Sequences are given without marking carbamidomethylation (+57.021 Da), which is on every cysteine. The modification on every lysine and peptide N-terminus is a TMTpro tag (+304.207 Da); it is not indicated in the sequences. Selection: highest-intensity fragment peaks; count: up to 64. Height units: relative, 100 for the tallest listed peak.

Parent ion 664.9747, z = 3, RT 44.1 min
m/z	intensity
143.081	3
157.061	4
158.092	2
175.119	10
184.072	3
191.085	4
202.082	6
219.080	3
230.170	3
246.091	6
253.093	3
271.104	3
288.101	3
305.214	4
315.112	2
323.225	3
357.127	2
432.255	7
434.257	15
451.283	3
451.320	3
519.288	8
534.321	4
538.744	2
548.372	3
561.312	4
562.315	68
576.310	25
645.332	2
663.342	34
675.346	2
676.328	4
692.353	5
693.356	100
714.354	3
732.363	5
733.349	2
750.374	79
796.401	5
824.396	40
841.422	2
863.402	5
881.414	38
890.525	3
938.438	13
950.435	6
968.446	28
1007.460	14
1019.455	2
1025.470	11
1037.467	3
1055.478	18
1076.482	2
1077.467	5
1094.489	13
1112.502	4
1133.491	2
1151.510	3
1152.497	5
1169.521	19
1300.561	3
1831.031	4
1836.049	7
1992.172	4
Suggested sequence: EQMMNSSMSSGSGSLR - 99%
Modified residues: only the fixed ones; Intensity explained: 89%; Protein: Disks large homolog 3 (Dlg3, Q62936); Residues the ladder does not order: G13-L15
Assignments:
175.12	y1
432.26	y4
519.29	y5
576.31	y6
663.34	y7
750.37	y8
881.41	y9
968.45	y10
1055.48	y11
1169.52	y12
1300.56	y13
434.26	b1
562.32	b2
693.36	b3
824.40	b4
938.44	b5
1025.47	b6
1112.50	b7
158.09	y1-NH3
645.33	y7-H2O
732.36	y8-H2O
733.35	y8-NH3
863.40	y9-H2O
950.44	y10-H2O
1037.47	y11-H2O
1151.51	y12-H2O
1152.50	y12-NH3
675.35	b3-H2O
676.33	b3-NH3
1007.46	b6-H2O
1094.49	b7-H2O
534.32	a2
796.40	a4
184.07	int NS-H2O
191.09	int SM-CO
202.08	int NS
219.08	int SM
246.09	int MN
305.21	intact tag

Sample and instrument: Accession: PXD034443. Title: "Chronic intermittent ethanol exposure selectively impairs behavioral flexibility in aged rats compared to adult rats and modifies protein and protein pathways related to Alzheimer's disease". Sample species: Rattus norvegicus. Recorded for this sample: material: hippocampus; time: young adult (8 weeks old at start); tmt mix: ethanol gavage and water gavage rats; fraction: 21. Peptides were produced with trypsin as the protease. Instrument | Q Exactive HF.